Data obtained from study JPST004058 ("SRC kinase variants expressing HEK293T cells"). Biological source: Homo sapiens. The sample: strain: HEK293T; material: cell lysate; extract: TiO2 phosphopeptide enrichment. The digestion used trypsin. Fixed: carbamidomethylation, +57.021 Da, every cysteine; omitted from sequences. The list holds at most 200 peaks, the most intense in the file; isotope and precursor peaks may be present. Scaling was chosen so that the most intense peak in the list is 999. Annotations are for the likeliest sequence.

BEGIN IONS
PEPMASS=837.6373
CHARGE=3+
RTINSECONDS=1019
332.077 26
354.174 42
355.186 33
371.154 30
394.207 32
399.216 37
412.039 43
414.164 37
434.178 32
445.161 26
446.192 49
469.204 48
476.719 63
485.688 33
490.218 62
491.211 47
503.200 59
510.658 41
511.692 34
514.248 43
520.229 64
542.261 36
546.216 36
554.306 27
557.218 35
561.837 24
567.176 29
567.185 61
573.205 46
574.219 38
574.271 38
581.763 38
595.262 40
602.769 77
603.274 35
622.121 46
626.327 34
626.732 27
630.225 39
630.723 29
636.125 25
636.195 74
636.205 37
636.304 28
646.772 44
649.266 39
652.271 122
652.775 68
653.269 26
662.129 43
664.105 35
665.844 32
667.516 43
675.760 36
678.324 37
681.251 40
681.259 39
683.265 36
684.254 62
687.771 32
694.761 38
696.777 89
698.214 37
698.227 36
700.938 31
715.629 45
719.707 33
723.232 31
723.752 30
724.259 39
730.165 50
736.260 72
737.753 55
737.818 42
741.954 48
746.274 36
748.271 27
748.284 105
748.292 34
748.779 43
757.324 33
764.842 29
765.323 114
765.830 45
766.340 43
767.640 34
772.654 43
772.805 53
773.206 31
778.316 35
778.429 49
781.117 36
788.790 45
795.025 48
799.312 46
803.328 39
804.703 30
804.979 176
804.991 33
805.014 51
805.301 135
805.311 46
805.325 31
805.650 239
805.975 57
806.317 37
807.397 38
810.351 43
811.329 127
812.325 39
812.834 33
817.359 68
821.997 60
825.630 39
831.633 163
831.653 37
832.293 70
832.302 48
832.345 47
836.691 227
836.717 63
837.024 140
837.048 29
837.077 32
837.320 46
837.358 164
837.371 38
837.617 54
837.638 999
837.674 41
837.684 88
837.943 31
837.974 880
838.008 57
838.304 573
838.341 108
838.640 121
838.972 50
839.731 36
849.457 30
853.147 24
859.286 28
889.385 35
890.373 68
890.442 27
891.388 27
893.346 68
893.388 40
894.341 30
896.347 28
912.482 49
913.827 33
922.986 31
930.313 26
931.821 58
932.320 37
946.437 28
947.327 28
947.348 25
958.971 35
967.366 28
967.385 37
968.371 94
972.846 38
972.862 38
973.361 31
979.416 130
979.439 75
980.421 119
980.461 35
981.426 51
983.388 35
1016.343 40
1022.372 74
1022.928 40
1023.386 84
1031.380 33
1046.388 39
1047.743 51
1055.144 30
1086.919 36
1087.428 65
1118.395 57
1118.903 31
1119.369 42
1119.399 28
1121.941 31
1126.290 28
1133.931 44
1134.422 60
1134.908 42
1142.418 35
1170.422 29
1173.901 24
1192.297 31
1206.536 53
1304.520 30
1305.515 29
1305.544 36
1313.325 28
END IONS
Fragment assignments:
520.229,y4
649.266,y5 +E
778.316,y6 +E
893.346,y7 +D
1022.372,y8 +E
511.692,y8 2+
626.732,y10 2+ +TE
684.254,y11 2+ +D
748.284,y12 2+ +Q
889.385,y15 2+ +PGK
972.862,y16 2+ +S(ph)
1086.919,y18 2+ +LD
1170.422,y19 2+ +S(ph)
567.185,b5
1016.343,b9
630.225,b11 2+ +QD
931.821,b16 2+
1118.395,b19 2+ +EED
503.200,y4-NH3
803.328,y13-H2O 2+
832.345,y14-NH3 2+
354.174,b4-H3PO4
469.204,b5-H3PO4
636.205,b6-H3PO4
736.260,b13-H2O 2+
947.348,b17-H3PO4 2+
1133.931,b20-H3PO4 2+
1173.901,b20-H2O 2+
804.979,precursor-H3PO4 3+
831.633,precursor-H2O 3+
837.638,precursor 3+
630.723,b11 2+ isotope
748.779,y12 2+ isotope
932.320,b16 2+ isotope
973.361,y16 2+ isotope
1087.428,y18 2+ isotope
1118.903,b19 2+ isotope
1119.399,b19 2+ 2nd isotope
Top candidate: NGS(ph)LDS(ph)PGKQDTEEDEEEDEK (leaning) or NGS(ph)LDSPGKQDT(ph)EEDEEEDEK (doubtful)
The doubt is over which residue is modified.
Source protein: Nuclear migration protein nudC (NUDC, Q9Y266); Measured neutral mass: 2509.890 Da